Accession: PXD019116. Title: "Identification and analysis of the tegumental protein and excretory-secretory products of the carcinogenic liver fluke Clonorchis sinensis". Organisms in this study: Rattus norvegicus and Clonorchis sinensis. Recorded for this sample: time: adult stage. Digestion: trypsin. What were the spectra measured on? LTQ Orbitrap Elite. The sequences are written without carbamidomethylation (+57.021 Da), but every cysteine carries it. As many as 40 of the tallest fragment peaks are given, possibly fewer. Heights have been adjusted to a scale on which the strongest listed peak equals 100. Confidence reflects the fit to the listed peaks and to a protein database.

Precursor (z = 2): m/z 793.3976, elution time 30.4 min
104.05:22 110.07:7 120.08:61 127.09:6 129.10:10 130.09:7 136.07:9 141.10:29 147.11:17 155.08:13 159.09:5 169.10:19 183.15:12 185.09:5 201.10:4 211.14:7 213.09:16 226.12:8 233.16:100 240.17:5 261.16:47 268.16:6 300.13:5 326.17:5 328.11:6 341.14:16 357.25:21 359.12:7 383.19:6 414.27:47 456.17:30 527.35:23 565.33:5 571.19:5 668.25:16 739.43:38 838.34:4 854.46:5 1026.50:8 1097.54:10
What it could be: {"LFMPAGDDPDIGPIK": "99%"}
Modified residues: none; Formula: C72H112N16O22S; Explained intensity: 91%; Bond coverage: 9 of 14; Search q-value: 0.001; Specificity: one end was not made by the enzyme; Order not shown by the fragments: L1-F2, M3-P4, G6-D7, P9-D10, P13-I14
Peak annotations: imm M = 104.05, imm F = 120.08, GP-CO internal = 127.09, y1-H2O = 129.10, y1-NH3 = 130.09, PA-CO internal = 141.10, y1 = 147.11, GP internal = 155.08, PA internal = 169.10, PI-CO internal = 183.15, DP-CO internal = 185.09, PI internal = 211.14, DP internal = 213.09, PAG internal = 226.12, a2 = 233.16, b2 = 261.16, IGP internal = 268.16, MPA internal = 300.13, PDI internal = 326.17, DDP internal = 328.11, PAGD internal = 341.14, y3 = 357.25, AGDD internal = 359.12, PDIG internal = 383.19, y4 = 414.27, PAGDD internal = 456.17, y5 = 527.35, y7 = 739.43, y8 = 854.46, y10 = 1026.50, y11 = 1097.54